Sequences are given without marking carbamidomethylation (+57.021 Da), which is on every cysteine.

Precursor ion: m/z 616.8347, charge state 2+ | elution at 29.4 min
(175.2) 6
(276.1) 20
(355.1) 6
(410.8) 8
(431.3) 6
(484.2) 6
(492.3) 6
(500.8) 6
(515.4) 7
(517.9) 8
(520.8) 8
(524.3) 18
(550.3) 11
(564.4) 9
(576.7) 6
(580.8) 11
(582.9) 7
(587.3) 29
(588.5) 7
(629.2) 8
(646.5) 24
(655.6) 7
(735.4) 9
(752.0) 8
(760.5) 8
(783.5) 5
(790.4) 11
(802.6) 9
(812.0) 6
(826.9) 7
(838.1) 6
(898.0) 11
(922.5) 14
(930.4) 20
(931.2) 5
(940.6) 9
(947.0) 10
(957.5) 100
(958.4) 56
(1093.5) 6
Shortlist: no reliable match
Observed mass: 1231.655 Da

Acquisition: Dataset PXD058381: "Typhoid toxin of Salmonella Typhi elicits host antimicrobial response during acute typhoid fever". Sample: Homo sapiens. The sample: material: blood plasma, immunodepleted of 14 abundant proteins. Proteolysis: trypsin. Fragmentation by CID; spectra measured on LTQ Orbitrap Elite. Fragments were measured at unit resolution, so match them within 0.5 m/z.